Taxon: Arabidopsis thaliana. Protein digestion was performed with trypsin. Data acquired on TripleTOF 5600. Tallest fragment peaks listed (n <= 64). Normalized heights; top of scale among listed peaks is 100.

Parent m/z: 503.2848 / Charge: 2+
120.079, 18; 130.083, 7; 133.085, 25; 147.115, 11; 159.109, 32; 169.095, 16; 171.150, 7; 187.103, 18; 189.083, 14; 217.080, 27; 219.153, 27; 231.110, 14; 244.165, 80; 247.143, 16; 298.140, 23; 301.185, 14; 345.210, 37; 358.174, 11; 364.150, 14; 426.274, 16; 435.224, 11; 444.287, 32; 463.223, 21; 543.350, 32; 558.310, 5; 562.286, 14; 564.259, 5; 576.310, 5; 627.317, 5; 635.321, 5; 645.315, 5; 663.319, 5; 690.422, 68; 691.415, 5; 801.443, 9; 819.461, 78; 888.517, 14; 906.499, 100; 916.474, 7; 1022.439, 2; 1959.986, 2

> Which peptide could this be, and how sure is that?
VSEFVVTPK 99%

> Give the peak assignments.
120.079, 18 imm(F); 130.083, 7 ?; 133.085, 25 ?; 147.115, 11 y1; 159.109, 32 ?; 169.095, 16 b2-H2O; 171.150, 7 ?; 187.103, 18 ?; 189.083, 14 ?; 217.080, 27 ?; 219.153, 27 ?; 231.110, 14 ?; 244.165, 80 y2; 247.143, 16 int. FV; 298.140, 23 b3-H2O; 301.185, 14 ?; 345.210, 37 y3; 358.174, 11 ?; 364.150, 14 int. SEF; 426.274, 16 y4-H2O; 435.224, 11 a4; 444.287, 32 y4; 463.223, 21 b4; 543.350, 32 y5; 558.310, 5 ?; 562.286, 14 b5; 564.259, 5 ?; 576.310, 5 ?; 627.317, 5 ?; 635.321, 5 ?; 645.315, 5 ?; 663.319, 5 ?; 690.422, 68 y6; 691.415, 5 ?; 801.443, 9 y7-H2O; 819.461, 78 y7; 888.517, 14 ?; 906.499, 100 y8; 916.474, 7 ?; 1022.439, 2 ?; 1959.986, 2 ?

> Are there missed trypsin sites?
The peptide contains none.

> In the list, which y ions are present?
y1, y2, y3, y4, y5, y6, y7 and y8.

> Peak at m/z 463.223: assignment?
m/z 463.223: b4, the first 4 residues (VSEF), charge 1+.

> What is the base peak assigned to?
What appears at m/z 906.499 is y8, namely the last 8 residues (SEFVVTPK), charge 1+.